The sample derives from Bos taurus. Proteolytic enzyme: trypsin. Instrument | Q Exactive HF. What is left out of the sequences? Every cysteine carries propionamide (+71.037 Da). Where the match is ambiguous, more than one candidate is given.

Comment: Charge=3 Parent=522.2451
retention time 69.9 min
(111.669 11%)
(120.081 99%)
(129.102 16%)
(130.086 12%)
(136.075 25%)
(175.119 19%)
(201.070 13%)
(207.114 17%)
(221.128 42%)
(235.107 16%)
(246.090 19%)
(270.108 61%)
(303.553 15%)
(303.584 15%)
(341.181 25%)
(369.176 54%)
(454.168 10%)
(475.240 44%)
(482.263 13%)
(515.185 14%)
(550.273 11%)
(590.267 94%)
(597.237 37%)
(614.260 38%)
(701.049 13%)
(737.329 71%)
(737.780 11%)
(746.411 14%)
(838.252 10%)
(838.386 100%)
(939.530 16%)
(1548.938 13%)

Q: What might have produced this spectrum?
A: MNPGDVITFDNWR - high

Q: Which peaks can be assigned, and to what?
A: 838.39: y6; 120.08: immonium F; 590.27: y4; 737.33: y5; 270.11: internal PGD; 369.18: y5^2; 475.24: y3; 614.26: b6; 597.24: b6-17; 246.09: b2; 175.12: y1; 515.19: b5; 482.26: internal PGDVI